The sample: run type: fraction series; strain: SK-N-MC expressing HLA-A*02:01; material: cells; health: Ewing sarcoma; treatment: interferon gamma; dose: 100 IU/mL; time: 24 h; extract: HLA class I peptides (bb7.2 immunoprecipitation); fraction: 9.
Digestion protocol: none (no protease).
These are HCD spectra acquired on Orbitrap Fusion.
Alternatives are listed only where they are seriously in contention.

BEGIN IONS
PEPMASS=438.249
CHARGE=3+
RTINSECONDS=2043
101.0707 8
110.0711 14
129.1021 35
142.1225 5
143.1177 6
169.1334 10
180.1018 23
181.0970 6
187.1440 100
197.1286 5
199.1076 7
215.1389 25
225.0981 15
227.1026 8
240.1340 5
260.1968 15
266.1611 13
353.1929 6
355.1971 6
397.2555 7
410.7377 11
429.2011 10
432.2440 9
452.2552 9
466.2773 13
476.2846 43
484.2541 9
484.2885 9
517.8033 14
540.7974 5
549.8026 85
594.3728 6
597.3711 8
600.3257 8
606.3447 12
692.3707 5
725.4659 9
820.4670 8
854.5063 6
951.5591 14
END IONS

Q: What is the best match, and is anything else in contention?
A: TLM[Oxidation]PEKLSHKL
Estimated probability: 0.99

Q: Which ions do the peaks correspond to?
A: 187.1440 a2, 549.8026 y9^2, 476.2846 y8^2, 215.1389 b2, 260.1968 y2, 225.0981 internal SH, 110.0711 imm. H, 951.5591 y8, 517.8033 y9-CH4SO^2, 266.1611 internal HK, 466.2773 y4-H2O, 606.3447 y10^2, 484.2885 y4, 432.2440 parent-H2O^3, 725.4659 y6, 227.1026 internal PE, 597.3711 y5, 199.1076 internal PE-CO, 397.2555 y3, 355.1971 internal PEK, 854.5063 y7, 353.1929 internal SHK, 692.3707 internal PEKLSH, 197.1286 b2-H2O, 540.7974 y9-H2O^2

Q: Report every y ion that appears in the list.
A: y2, y3, y4, y5, y6, y7, y8, y9 and y10.

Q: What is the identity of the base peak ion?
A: m/z 187.1440 is a2: the first 2 residues (TL), charge 1+, minus CO.

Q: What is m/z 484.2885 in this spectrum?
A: The ion observed at m/z 484.2885 is y4. It represents the last 4 residues (SHKL), charge 1+.